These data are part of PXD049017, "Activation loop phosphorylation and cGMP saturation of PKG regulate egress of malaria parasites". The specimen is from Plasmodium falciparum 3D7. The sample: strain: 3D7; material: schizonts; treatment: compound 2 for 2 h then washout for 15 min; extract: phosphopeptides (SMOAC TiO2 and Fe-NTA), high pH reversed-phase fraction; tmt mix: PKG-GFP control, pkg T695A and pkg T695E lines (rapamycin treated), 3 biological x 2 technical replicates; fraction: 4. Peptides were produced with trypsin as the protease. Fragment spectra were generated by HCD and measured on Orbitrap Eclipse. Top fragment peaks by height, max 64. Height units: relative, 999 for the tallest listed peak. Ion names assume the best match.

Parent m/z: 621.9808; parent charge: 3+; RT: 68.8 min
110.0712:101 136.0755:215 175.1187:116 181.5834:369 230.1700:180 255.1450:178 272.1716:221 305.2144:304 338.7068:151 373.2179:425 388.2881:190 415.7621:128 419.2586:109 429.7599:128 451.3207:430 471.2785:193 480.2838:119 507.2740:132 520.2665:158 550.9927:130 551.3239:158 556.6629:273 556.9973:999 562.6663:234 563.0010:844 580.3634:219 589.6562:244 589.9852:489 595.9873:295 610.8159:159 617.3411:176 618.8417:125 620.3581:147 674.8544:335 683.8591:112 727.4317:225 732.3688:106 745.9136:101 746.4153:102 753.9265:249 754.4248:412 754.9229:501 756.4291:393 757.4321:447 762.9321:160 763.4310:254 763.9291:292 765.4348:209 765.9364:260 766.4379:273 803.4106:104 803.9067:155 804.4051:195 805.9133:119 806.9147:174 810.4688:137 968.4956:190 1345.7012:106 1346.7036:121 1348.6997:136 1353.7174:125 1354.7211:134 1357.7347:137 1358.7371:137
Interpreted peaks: 451.32 y1 +K[+304.2071] | 580.36 y2 +E | 727.43 y3 +F | 419.26 b1 +[+304.2071]-N | 338.71 b3(2+) +TR | 810.47 y4-98 | 373.22 b4-98(2+) | 429.76 b5-98(2+) | 520.27 b6-98(2+) | 305.21 intact tag
Peptide matches:
1) [+304.2071]-NTRS[+79.9663]LT[+79.9663]FEK[+304.2071], 85%
Mods: a TMTpro tag on the N-terminus, phosphorylation on S4, phosphorylation on T6 and a TMTpro tag on K9
Chemical formula: C63[13C]14H130N16[15N]4O28P2
Matched intensity: 16%
Precursor neutral mass: 1862.921 Da